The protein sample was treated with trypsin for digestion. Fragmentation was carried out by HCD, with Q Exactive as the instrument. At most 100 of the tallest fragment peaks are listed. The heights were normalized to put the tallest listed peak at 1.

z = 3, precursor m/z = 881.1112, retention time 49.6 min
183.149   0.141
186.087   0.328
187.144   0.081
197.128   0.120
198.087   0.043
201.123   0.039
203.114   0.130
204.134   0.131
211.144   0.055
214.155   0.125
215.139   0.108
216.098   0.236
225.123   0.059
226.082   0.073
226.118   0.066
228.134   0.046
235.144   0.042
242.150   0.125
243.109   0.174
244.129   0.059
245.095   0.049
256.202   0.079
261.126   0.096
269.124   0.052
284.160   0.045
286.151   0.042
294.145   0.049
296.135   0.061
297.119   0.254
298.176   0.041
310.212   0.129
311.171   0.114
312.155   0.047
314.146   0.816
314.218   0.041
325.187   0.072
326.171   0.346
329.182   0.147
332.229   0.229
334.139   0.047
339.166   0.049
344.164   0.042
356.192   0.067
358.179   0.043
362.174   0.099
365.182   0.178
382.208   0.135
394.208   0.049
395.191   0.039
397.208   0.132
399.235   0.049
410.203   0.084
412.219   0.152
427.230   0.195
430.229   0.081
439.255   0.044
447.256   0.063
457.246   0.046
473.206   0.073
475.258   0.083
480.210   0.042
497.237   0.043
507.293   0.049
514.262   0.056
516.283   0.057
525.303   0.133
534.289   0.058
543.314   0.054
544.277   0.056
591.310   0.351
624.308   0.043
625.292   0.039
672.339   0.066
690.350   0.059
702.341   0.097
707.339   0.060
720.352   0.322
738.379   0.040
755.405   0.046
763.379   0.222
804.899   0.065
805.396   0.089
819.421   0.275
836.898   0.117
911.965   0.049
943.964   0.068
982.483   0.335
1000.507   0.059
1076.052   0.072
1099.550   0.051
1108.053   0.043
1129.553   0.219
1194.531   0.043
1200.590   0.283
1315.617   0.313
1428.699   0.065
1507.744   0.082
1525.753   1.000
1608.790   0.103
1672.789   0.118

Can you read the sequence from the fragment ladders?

Precursor m/z = 881.1112, charge = 3+, neutral mass = 2640.312 Da.

Starting from water plus a proton (19.018), the y series reads from the C-terminus:
y2 204.134: +185.116 = a gap that fits G + K (order open)
y3 332.229: +128.095 = K
y4 447.256: +115.027 = D
y5 534.289: +87.033 = S
y6 591.310: +57.021 = G
y7 720.352: +129.042 = E
y8 819.421: +99.069 = V
y9 982.483: +163.062 = Y
y10 1129.553: +147.070 = F
y11 1200.590: +71.037 = A
y12 1315.617: +115.027 = D
y13 1428.699: +113.082 = L/I
y14 1525.753: +97.054 = P
y15 1672.789: +147.036 = M(+15.99)
From the last y ion to the whole peptide (MH+): 968.53 = an unread stretch

b series (read from the N-terminus; start 1.007, a proton):
b2 186.087: +185.080 = a gap that fits A + N, or G + Q (order open)
b3 314.146: +128.059 = Q
b4 427.230: +113.084 = L/I
b5 514.262: +87.032 = S
b7 755.405: +241.143 = a gap that fits L/I + Q (order open)

Joining the ladders at b 755.405 and y 1672.789: 214.13 = a gap that fits L/I + T (order open)

Sequence with mass gaps: {185.080}QLS{241.143}{214.13}M[+15.9949]PLDAFYVEGSDK{185.116}. Mass does not tell L from I, so L stands for either.

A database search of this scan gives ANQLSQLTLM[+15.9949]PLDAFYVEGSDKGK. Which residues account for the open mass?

185.080 = AN (calculated 185.080)
241.143 = QL (calculated 241.143)
214.13 = TL (calculated 214.132)
185.116 = GK (calculated 185.116)
Total: 2640.311 Da calculated, 2640.312 Da from the precursor.

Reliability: high, 99%
Peak labels: 183.149 [int PL-CO], 186.087 [b2], 187.144 [int LT-CO], 197.128 [int LT-H2O], 198.087 [int SQ-H2O], 201.123 [int LS], 204.134 [y2], 211.144 [int PL], 214.155 [int QL-CO], 215.139 [int LT], 216.098 [int SQ], 242.150 [int QL], 243.109 [int NQ], 244.129 [int DK], 245.095 [int M[+15.9949]P], 261.126 [int LM[+15.9949]], 286.151 [a3], 296.135 [b3-H2O], 297.119 [b3-NH3], 311.171 [int QLS-H2O], 314.146 [b3], 314.218 [y3-H2O], 326.171 [int PLD], 329.182 [int QLS], 332.229 [y3], 334.139 [int DAF], 344.164 [int TLM[+15.9949]-H2O], 356.192 [int NQL], 358.179 [int LM[+15.9949]P], 362.174 [int TLM[+15.9949]], 397.208 [int PLDA], 399.235 [a4], 410.203 [b4-NH3], 427.230 [b4], 430.229 [y4-NH3], 447.256 [y4], 473.206 [int M[+15.9949]PLD], 475.258 [int LTLM[+15.9949]], 497.237 [b5-NH3], 514.262 [b5], 516.283 [y5-H2O], 534.289 [y5], 544.277 [int PLDAF], 591.310 [y6], 624.308 [b6-H2O], 625.292 [b6-NH3], 702.341 [y7-H2O], 707.339 [int PLDAFY], 720.352 [y7], 738.379 [b7-NH3], 755.405 [b7], 763.379 [y14++], 804.899 [y15-CH4SO++], 805.396 [y15-CH4SO++ isotope], 819.421 [y8], 836.898 [y15++], 911.965 [y17-CH4SO++], 943.964 [y17++], 982.483 [y9], 1000.507 [y18++], 1076.052 [y20-CH4SO++], 1099.550 [b10-NH3], 1108.053 [y20++], 1129.553 [y10], 1200.590 [y11], 1315.617 [y12], 1428.699 [y13], 1507.744 [y14-H2O], 1525.753 [y14], 1608.790 [y15-CH4SO], 1672.789 [y15]